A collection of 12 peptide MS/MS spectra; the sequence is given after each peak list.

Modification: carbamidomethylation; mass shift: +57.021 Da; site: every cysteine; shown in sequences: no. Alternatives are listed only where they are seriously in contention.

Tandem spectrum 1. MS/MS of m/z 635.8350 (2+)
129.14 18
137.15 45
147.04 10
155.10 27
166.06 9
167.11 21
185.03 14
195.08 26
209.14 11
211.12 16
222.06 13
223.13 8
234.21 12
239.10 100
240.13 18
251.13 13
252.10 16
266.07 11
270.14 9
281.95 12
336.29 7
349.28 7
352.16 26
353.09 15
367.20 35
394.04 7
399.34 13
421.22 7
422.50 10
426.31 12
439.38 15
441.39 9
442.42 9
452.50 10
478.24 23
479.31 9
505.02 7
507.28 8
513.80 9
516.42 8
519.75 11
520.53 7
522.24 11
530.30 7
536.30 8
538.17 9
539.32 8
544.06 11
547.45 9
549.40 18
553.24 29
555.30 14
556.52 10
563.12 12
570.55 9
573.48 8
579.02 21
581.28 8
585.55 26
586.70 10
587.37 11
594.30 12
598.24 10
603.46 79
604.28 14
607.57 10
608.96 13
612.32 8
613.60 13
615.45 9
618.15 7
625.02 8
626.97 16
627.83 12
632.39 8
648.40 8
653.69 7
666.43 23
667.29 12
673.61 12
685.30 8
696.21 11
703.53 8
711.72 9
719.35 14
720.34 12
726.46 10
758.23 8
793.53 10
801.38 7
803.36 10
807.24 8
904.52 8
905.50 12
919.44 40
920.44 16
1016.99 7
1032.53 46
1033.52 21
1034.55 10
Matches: {"THLSLSHQPDK(+8.01)": "very strong"}
Interpreted peaks: 239.10 -> b2, 1032.53 -> y9, 137.15 -> y1-H2O, 919.44 -> y8, 367.20 -> y3, 155.10 -> y1, 352.16 -> b3, 478.24 -> y4-NH3, 1033.52 -> y9 13C, 920.44 -> y8 13C, 626.97 -> parent-H2O²⁺, 211.12 -> a2, 252.10 -> y2-H2O, 719.35 -> y6, 270.14 -> y2, 479.31 -> y4-NH3 13C, 904.52 -> b8, 632.39 -> y5, 421.22 -> b4-H2O, 349.28 -> y3-H2O

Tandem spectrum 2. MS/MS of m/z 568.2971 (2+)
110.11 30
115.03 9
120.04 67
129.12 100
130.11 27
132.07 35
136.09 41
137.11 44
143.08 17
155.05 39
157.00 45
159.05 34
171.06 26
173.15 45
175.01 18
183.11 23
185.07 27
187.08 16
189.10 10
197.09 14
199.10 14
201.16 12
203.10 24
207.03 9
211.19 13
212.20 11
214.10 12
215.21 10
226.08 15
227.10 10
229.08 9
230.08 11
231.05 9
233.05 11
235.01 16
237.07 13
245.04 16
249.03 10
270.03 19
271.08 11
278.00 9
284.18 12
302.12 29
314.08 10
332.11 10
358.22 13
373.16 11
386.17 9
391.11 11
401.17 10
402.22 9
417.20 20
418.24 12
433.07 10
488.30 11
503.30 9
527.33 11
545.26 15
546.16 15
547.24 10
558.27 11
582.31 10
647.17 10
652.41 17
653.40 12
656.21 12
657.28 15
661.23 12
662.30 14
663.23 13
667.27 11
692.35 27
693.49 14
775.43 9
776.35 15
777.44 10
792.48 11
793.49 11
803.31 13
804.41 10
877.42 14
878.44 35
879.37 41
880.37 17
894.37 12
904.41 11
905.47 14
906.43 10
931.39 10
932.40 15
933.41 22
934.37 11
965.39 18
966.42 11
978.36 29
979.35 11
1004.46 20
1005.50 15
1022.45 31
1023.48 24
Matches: {"IGSGEFGSVFK(+8.01)": "very strong"}
Interpreted peaks: 120.04 -> Imm-F, 137.11 -> y1-H2O, 155.05 -> y1, 878.44 -> y8, 1022.45 -> y10, 302.12 -> y2, 692.35 -> y6, 171.06 -> b2, 1023.48 -> y10 13C, 1004.46 -> y10-H2O, 965.39 -> y9, 143.08 -> a2, 1005.50 -> y10-H2O 13C, 545.26 -> y5, 693.49 -> y6 13C, 284.18 -> y2-H2O, 488.30 -> y4, 230.08 -> a3, 966.42 -> y9 13C, 401.17 -> y3

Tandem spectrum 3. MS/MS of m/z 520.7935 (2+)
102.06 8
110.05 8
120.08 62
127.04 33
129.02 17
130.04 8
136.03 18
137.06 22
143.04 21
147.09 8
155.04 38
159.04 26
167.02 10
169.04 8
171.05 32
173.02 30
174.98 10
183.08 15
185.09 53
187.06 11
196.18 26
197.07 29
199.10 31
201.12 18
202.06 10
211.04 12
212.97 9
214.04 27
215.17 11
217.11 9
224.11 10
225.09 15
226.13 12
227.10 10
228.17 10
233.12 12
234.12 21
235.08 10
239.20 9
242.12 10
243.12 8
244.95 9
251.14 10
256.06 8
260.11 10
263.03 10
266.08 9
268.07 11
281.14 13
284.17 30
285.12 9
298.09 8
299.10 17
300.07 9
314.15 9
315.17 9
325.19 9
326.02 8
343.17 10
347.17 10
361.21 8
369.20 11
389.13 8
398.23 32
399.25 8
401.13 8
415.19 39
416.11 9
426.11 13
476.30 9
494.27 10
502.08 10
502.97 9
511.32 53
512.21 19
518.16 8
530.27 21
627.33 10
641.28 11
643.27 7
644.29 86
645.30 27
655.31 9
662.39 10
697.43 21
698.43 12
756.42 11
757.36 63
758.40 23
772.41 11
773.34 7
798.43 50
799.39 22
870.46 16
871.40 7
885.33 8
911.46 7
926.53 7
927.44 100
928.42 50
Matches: {"IGLINDMVR(+10.01)": "very strong"}
Interpreted peaks: 927.44 -> y8, 644.29 -> y5, 757.36 -> y6, 185.09 -> y1, 511.32 -> b5, 928.42 -> y8 13C, 415.19 -> y3, 171.05 -> b2, 284.17 -> y2 or b3, 645.30 -> y5 13C, 758.40 -> y6 13C, 530.27 -> y4, 143.04 -> a2, 512.21 -> b5 13C, 870.46 -> y7, 494.27 -> b5-NH3, 416.11 -> y3 13C, 871.40 -> y7 13C

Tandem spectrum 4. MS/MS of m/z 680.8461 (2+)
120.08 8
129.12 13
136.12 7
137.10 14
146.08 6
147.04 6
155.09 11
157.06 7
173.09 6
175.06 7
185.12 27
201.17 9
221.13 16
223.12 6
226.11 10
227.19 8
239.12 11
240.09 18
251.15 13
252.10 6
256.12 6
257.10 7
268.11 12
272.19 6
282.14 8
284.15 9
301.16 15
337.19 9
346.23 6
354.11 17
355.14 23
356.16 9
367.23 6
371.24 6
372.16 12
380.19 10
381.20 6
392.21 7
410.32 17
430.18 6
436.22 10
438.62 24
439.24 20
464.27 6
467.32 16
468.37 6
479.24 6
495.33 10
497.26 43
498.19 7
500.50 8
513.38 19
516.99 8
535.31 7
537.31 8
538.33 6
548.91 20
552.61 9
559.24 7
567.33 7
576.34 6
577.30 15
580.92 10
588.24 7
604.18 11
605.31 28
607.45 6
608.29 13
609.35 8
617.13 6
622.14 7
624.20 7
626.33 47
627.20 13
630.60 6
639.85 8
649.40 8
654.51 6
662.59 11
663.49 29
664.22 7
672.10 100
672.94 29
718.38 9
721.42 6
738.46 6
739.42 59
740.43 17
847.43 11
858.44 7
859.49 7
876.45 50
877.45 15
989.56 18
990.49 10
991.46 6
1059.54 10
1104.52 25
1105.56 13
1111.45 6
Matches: {"QQDLHLESPQR(+10.01)": "very strong"}
Interpreted peaks: 672.10 -> parent-H2O²⁺, 739.42 -> y6, 876.45 -> y7, 626.33 -> y5, 497.26 -> y4, 605.31 -> b5-NH3, 185.12 -> y1, 1104.52 -> y9, 355.14 -> b3-NH3, 240.09 -> b2-NH3, 989.56 -> y8, 354.11 -> b3-H2O, 410.32 -> y3, 740.43 -> y6 13C, 467.32 -> b4-H2O, 877.45 -> y7 13C, 627.20 -> y5 13C, 1105.56 -> y9 13C, 372.16 -> b3, 239.12 -> b2-H2O, 847.43 -> b7-NH3, 495.33 -> y8²⁺, 990.49 -> y8 13C, 718.38 -> b6-NH3, 257.10 -> b2, 392.21 -> y3-H2O, 498.19 -> y4 13C, 859.49 -> y7-NH3, 858.44 -> y7-H2O, 721.42 -> y6-H2O, 468.37 -> b4-H2O 13C, 479.24 -> y4-H2O

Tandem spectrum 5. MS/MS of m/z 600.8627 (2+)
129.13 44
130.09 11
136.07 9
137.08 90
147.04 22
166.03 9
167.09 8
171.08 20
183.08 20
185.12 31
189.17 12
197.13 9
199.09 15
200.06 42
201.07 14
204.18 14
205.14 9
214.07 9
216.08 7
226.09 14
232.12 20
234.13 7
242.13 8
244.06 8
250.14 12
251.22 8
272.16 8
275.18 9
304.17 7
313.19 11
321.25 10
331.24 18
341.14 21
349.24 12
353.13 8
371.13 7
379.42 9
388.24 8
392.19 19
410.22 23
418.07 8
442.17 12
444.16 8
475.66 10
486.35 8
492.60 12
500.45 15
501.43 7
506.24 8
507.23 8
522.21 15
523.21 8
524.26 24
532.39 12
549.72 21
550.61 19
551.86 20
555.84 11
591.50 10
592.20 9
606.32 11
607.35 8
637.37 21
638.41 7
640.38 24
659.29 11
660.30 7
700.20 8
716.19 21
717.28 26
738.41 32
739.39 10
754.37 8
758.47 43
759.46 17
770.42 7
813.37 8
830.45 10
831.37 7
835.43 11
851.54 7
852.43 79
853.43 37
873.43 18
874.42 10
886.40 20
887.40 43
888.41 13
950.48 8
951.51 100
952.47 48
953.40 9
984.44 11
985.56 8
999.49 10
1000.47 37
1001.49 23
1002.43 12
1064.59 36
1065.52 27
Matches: {"K(+8.01)LVNTINPGAR(+10.01)": "very strong"}
Interpreted peaks: 951.51 -> y9, 852.43 -> y8, 952.47 -> y9 13C, 853.43 -> y8 13C, 1064.59 -> y10, 738.41 -> y7, 185.12 -> y1, 1065.52 -> y10 13C, 524.26 -> y5, 410.22 -> y4, 637.37 -> y6, 232.12 -> b2-H2O, 392.19 -> y4-H2O, 331.24 -> b3-H2O, 250.14 -> b2, 349.24 -> b3, 313.19 -> y3, 835.43 -> y8-NH3, 321.25 -> a3, 739.39 -> y7 13C, 507.23 -> y5-NH3, 506.24 -> y5-H2O, 638.41 -> y6 13C

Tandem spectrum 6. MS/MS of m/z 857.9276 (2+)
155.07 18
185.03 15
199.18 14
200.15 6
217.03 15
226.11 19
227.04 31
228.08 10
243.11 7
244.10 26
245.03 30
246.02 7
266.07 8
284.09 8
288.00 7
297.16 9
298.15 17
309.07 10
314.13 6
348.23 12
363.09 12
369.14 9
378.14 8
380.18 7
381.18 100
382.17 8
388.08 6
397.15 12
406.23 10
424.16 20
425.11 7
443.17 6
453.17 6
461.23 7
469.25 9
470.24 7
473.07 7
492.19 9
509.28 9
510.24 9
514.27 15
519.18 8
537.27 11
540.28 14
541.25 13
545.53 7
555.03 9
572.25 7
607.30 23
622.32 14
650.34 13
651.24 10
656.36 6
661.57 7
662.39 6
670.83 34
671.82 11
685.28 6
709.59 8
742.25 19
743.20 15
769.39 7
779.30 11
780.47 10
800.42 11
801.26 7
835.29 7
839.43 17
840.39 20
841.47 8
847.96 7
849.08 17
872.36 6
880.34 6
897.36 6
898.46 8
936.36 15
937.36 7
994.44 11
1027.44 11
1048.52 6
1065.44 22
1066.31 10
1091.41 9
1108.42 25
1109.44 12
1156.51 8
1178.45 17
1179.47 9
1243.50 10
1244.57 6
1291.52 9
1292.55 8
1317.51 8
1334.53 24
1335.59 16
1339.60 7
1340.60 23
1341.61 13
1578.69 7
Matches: {"K(+8.01)GDDLLETNNPEPEK(+8.01)": "very strong"}
Interpreted peaks: 381.18 -> y3, 1108.42 -> b10, 1334.53 -> b12, 607.30 -> y5, 1065.44 -> y9, 424.16 -> b4, 155.07 -> y1, 849.08 -> parent-H2O²⁺, 1178.45 -> y10, 1335.59 -> b12 13C, 936.36 -> y8, 622.32 -> a6, 650.34 -> b6, 1109.44 -> b10 13C, 537.27 -> b5, 779.30 -> b7, 994.44 -> b9, 1066.31 -> y9 13C, 309.07 -> b3, 509.28 -> a5, 1179.47 -> y10 13C, 510.24 -> y4, 1091.41 -> b10-NH3, 1291.52 -> y11, 492.19 -> y4-H2O, 284.09 -> y2, 266.07 -> y2-H2O, 382.17 -> y3 13C, 1317.51 -> b12-NH3, 1292.55 -> y11 13C, 519.18 -> b5-H2O, 425.11 -> b4 13C, 937.36 -> y8 13C, 1578.69 -> y14, 835.29 -> y7, 880.34 -> b8, 1048.52 -> y9-NH3

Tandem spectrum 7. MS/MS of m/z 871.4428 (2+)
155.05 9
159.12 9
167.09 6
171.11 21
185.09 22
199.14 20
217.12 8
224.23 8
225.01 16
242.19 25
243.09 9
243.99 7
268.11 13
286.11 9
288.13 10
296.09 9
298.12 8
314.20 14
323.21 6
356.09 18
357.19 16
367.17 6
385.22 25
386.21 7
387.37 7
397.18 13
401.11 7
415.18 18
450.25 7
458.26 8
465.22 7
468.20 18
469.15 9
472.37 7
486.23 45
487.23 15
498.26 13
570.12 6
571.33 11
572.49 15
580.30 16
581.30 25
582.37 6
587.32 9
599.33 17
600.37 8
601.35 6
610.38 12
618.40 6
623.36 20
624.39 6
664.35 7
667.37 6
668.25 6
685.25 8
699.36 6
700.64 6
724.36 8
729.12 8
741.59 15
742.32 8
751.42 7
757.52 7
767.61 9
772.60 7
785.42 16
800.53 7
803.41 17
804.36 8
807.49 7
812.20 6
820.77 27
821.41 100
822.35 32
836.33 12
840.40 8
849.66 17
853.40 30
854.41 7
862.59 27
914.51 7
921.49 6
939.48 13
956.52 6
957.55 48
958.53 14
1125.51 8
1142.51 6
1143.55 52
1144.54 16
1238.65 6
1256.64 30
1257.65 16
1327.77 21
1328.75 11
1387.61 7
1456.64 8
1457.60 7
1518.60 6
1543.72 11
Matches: {"TPSEALWK(+8.01)PTHEDSK(+8.01)": "very strong"}
Interpreted peaks: 821.41 -> y7, 1143.55 -> y9, 957.55 -> y8, 486.23 -> y4 or b5, 822.35 -> y7 13C, 1256.64 -> y10 or b11, 862.59 -> parent-H2O²⁺, 581.30 -> b6-H2O, 242.19 -> y2, 1327.77 -> y11, 171.11 -> a2, 623.36 -> y5, 199.14 -> b2, 468.20 -> b5-H2O or y4-H2O, 415.18 -> b4, 599.33 -> b6, 803.41 -> y7-H2O, 1144.54 -> y9 13C, 357.19 -> y3, 785.42 -> b7, 572.49 -> y9²⁺, 958.53 -> y8 13C, 268.11 -> b3-H2O, 939.48 -> y8-H2O, 397.18 -> b4-H2O, 571.33 -> a6, 1543.72 -> y13, 1328.75 -> y11 13C, 159.12 -> Imm-W, 155.05 -> y1, 286.11 -> b3, 458.26 -> a5, 1456.64 -> y12, 224.23 -> y2-H2O, 600.37 -> b6 13C, 724.36 -> y6, 1125.51 -> y9-H2O, 729.12 -> y12²⁺, 772.60 -> y13²⁺, 664.35 -> y11²⁺, 1457.60 -> y12 13C, 624.39 -> y5 13C, 582.37 -> b6-H2O 13C, 921.49 -> b8

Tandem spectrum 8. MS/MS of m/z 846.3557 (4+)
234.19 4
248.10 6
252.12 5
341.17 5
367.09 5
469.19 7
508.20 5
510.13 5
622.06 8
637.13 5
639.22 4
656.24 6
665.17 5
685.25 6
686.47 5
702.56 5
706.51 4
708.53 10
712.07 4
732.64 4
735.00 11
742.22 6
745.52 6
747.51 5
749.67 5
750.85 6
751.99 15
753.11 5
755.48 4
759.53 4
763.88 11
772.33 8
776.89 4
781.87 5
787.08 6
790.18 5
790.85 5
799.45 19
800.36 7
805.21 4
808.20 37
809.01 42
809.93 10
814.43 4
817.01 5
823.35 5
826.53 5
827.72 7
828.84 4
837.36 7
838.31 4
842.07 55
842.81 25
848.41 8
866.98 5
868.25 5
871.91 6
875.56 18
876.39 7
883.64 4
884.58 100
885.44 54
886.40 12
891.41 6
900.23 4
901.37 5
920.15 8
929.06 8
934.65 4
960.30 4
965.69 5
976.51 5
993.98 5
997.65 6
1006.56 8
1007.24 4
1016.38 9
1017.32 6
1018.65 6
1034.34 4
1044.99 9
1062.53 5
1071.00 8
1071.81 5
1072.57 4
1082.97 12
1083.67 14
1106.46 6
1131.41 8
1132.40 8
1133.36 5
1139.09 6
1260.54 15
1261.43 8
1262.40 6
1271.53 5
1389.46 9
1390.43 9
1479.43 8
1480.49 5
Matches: {"K(+8.01)DDSEEEK(+8.01)EK(+8.01)EEDPGSHEEDDESSEQGEK(+8.01)": "very strong"}
Interpreted peaks: 884.58 -> y16²⁺, 842.07 -> parent-H2O⁴⁺, 808.20 -> b13²⁺, 875.56 -> y16-H2O²⁺, 1260.54 -> y11, 1082.97 -> y28³⁺, 763.88 -> y13²⁺, 708.53 -> b18³⁺ or y19-H2O³⁺, 1390.43 -> y12 13C, 1389.46 -> y12, 1016.38 -> y9, 1261.43 -> y11 13C, 1071.00 -> y19²⁺, 772.33 -> y7, 929.06 -> b16²⁺, 1131.41 -> y10, 469.19 -> y4, 1139.09 -> y20²⁺, 1017.32 -> y9 13C, 685.25 -> y6, 1106.46 -> b9, 341.17 -> y3, 901.37 -> y8, 252.12 -> b2, 1271.53 -> y22²⁺, 367.09 -> b3

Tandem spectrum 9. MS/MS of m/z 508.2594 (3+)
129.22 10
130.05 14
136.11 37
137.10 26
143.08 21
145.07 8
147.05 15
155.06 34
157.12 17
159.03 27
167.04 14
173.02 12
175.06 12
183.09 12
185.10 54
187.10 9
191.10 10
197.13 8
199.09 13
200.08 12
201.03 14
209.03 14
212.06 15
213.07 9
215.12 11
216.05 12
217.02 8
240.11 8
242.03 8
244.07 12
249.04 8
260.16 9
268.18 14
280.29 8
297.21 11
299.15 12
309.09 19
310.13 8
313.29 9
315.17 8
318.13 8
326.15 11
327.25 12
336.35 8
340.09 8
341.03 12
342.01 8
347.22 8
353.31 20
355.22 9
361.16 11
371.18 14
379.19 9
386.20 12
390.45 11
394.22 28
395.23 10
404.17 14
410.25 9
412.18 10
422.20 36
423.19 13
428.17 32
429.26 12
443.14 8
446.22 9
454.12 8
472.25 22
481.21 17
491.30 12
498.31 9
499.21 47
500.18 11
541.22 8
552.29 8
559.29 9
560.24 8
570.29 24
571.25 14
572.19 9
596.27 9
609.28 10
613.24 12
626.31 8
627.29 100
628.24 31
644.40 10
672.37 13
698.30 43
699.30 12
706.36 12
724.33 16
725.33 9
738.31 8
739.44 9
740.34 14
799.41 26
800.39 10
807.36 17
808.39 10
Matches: {"PGPGLSSQTAGAAGWR(+10.01)": "very strong"}
Interpreted peaks: 627.29 -> y6, 185.10 -> y1, 499.21 -> y4, 698.30 -> y7, 422.20 -> b5, 155.06 -> b2, 428.17 -> y3, 628.24 -> y6 13C, 159.03 -> Imm-W, 799.41 -> y8, 570.29 -> y5, 309.09 -> b4, 481.21 -> y4-H2O or a6, 724.33 -> b8, 371.18 -> y2, 167.04 -> y1-H2O, 404.17 -> b5-H2O or b9-H2O²⁺, 423.19 -> b5 13C, 429.26 -> y3 13C, 699.30 -> y7 13C, 500.18 -> y4 13C, 800.39 -> y8 13C, 609.28 -> y6-H2O, 596.27 -> b7, 725.33 -> b8 13C, 552.29 -> y5-H2O

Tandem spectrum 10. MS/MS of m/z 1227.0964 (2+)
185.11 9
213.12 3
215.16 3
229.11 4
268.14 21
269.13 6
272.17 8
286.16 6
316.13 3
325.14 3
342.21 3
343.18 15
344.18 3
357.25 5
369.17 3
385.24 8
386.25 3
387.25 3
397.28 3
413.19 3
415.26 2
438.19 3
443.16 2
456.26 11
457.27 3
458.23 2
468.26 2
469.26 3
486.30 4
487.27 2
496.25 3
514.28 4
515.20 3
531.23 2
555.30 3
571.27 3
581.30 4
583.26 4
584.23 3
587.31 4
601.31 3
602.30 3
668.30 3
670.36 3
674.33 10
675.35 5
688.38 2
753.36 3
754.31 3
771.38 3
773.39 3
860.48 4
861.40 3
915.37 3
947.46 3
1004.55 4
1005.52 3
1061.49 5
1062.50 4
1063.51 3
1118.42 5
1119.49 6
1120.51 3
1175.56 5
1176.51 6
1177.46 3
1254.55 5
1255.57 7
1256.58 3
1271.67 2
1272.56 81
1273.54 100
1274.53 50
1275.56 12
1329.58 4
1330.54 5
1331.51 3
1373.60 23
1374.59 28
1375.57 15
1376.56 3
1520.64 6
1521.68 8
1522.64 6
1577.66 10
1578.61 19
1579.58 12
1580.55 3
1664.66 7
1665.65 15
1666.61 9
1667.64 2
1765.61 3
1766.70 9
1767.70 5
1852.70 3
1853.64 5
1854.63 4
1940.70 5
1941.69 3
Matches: {"ATLVESSTSGFTPGGGGSSVSMIASR(+10.01)": "very strong"}
Interpreted peaks: 1272.56 -> y14, 1374.59 -> b15-H2O, 1373.60 -> y15, 268.14 -> b3-H2O, 343.18 -> y3, 1375.57 -> b15-H2O 13C, 456.26 -> y4, 1577.66 -> y17, 674.33 -> y6, 185.11 -> y1, 385.24 -> b4, 272.17 -> y2, 1255.57 -> y14-NH3, 286.16 -> b3, 1520.64 -> y16, 1118.42 -> y12, 675.35 -> y6 13C, 357.25 -> a4, 1254.55 -> y14-H2O, 1061.49 -> y11, 1175.56 -> y13, 860.48 -> y8, 514.28 -> b5, 587.31 -> y5, 583.26 -> b6-H2O, 1004.55 -> y10, 486.30 -> a5, 601.31 -> b6, 771.38 -> b8-H2O, 1256.58 -> y14-NH3 13C, 773.39 -> y7, 457.27 -> y4 13C, 670.36 -> b7-H2O, 861.40 -> y8 13C, 496.25 -> b5-H2O, 438.19 -> y4-H2O, 947.46 -> y9, 325.14 -> y3-H2O, 915.37 -> b10-H2O, 688.38 -> b7

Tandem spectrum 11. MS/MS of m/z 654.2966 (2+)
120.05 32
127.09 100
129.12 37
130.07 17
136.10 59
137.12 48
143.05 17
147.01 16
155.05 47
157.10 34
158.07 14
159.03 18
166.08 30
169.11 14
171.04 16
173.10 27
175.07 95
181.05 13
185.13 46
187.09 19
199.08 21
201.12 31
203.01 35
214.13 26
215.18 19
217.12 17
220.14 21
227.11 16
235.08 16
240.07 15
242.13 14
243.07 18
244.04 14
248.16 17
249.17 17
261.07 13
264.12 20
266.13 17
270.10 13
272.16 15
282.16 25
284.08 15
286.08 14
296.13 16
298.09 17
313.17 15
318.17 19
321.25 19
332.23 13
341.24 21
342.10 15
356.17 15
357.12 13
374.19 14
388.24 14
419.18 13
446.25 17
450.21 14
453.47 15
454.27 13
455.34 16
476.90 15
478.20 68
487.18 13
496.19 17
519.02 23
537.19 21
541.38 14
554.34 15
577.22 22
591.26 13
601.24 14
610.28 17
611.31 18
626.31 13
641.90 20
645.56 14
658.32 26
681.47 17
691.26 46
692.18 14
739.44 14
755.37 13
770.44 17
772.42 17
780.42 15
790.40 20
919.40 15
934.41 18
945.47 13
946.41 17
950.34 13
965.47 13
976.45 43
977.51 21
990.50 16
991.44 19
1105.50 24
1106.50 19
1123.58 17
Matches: {"AMEGEVNVCYK(+8.01)": "very strong"}
Interpreted peaks: 175.07 -> a2, 478.20 -> y3, 136.10 -> Imm-Y, 155.05 -> y1, 691.26 -> y5, 976.45 -> y8, 203.01 -> b2, 1105.50 -> y9, 577.22 -> y4, 977.51 -> y8 13C, 790.40 -> y6, 318.17 -> y2, 1106.50 -> y9 13C, 919.40 -> y7, 692.18 -> y5 13C

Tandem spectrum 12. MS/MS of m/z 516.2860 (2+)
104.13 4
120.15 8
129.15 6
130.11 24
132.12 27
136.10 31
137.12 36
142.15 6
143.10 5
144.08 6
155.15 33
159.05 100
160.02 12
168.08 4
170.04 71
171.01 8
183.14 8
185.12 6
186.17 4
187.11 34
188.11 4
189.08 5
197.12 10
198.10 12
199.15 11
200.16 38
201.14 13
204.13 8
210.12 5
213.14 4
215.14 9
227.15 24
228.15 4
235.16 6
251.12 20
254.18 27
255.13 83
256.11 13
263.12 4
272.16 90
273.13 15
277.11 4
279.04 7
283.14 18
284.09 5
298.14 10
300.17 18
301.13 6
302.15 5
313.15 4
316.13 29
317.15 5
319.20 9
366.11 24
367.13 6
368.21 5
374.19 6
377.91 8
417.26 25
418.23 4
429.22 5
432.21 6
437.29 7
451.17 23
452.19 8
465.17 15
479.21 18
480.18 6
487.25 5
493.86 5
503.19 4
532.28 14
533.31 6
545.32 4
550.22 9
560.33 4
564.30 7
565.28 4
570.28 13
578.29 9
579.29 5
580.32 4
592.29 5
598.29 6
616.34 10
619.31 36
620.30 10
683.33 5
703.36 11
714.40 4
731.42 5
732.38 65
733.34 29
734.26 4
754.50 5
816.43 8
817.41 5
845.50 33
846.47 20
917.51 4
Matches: {"WLLSDYVK(+8.01)": "very strong"}
Interpreted peaks: 272.16 -> a2, 732.38 -> y6, 619.31 -> y5, 137.12 -> y1-H2O, 155.15 -> y1, 845.50 -> y7, 136.10 -> Imm-Y, 733.34 -> y6 13C, 254.18 -> y2, 417.26 -> y3, 846.47 -> y7 13C, 300.17 -> b2, 532.28 -> y4, 620.30 -> y5 13C, 533.31 -> y4 13C, 418.23 -> y3 13C, 714.40 -> y6-H2O

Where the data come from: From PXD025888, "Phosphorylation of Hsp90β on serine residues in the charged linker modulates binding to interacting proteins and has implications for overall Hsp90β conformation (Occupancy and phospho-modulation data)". Sample source (organism): Homo sapiens. Data were collected on Orbitrap Fusion. Fragments were measured at unit resolution, so match them within 0.5 m/z.